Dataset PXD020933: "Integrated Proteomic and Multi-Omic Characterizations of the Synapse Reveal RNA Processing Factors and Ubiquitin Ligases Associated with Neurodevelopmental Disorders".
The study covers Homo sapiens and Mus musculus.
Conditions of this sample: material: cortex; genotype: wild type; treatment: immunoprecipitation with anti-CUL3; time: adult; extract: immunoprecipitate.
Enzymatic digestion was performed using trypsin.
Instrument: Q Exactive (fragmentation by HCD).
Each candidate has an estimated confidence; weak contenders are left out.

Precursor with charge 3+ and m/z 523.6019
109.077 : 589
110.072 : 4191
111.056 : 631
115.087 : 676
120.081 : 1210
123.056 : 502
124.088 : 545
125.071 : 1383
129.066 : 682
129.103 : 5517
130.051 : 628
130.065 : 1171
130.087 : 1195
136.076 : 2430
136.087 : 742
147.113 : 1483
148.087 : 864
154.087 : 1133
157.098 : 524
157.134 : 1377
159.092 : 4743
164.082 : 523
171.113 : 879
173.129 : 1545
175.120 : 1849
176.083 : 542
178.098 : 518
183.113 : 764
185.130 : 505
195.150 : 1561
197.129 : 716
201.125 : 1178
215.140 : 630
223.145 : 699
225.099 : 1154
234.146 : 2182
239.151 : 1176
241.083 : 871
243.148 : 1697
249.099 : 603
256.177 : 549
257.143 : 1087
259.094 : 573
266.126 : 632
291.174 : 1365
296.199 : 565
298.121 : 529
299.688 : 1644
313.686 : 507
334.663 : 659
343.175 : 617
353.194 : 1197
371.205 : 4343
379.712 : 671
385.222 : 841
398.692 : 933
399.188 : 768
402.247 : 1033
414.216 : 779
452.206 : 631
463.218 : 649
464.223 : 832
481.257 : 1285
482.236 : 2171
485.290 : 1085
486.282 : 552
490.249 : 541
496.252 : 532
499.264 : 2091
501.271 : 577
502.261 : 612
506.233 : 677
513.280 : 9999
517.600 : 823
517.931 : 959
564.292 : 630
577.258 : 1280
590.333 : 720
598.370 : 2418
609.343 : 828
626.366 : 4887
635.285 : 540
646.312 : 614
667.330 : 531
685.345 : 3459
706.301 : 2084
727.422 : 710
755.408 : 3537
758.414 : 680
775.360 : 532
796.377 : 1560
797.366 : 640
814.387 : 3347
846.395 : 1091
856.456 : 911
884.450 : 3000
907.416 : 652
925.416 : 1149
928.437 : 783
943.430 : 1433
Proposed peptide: VREQLEEWQHSK
Est. probability: 99%
Competing matches: none close
Modifications: none
Chemical formula: C68H105N21O22
Precursor error: +6.1 ppm
Bond coverage: 10 of 11
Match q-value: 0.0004
Observed mass: 1567.784 Da
Order not shown by the fragments: V1-R2
Peaks accounted for: imm. H at 110.07, y1-H2O at 129.10, y1-NH3 at 130.09, y1 at 147.11, imm. W at 159.09, internal HS at 225.10, y2 at 234.15, b2-NH3 at 239.15, internal EE-H2O at 241.08, b2 at 256.18, b4 2+ at 257.14, internal EE at 259.09, internal QH at 266.13, b5 2+ at 313.69, y5-NH3 2+ at 334.66, y5 2+ at 343.18, y3-H2O at 353.19, y3 at 371.21, b3 at 385.22, y6-H2O 2+ at 398.69, internal WQH at 452.21, y7-H2O 2+ at 463.22, y4-H2O at 481.26, y4-NH3 at 482.24, b4-NH3 at 496.25, y4 at 499.26, b4 at 513.28, parent-H2O 3+ at 517.60, parent-H2O 3+ iso1 at 517.93, a5 at 598.37, b5-NH3 at 609.34, b5 at 626.37, y5-H2O at 667.33, y5 at 685.35, b6 at 755.41, y6-H2O at 796.38, y6-NH3 at 797.37, y6 at 814.39, a7 at 856.46, b7 at 884.45, y7-H2O at 925.42, y7 at 943.43